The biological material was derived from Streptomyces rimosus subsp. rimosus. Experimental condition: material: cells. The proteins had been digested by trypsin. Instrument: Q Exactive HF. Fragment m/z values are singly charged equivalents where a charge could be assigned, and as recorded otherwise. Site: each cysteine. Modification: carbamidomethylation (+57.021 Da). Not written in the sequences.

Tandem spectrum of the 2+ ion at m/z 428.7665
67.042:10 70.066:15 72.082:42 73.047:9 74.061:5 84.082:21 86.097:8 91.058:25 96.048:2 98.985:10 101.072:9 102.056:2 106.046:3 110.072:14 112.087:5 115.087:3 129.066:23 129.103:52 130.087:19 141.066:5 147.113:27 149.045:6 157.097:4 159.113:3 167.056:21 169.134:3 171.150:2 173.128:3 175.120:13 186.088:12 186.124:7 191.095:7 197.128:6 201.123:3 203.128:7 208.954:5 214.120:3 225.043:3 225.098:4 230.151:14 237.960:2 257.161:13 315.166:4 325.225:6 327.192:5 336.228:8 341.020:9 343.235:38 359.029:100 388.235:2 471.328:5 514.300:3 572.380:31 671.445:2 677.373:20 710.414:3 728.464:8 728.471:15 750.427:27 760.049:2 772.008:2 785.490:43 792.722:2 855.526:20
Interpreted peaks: imm P = 70.066; imm V = 72.082; imm T = 74.061; imm K-NH3 = 84.082; a2 = 101.072; b2 = 129.066; y1-H2O = 129.103; y1-NH3 = 130.087; y1 = 147.113; b3 = 186.088; int. GGV = 214.120; int. GGVT = 315.166; y3-H2O = 325.225; y6(2+) = 336.228; y3 = 343.235; y4 = 471.328; b6 = 514.300; y5 = 572.380; y6 = 671.445; y7 = 728.464; y8 = 785.490
Candidates:
1. AGGVTKPVK | high
Modifications: none | Calculated mass: 855.5178 Da | Explained intensity: 47% | Bonds covered: 7 of 8 | Measured neutral mass: 855.518 Da | Residues the ladder does not order: P7-V8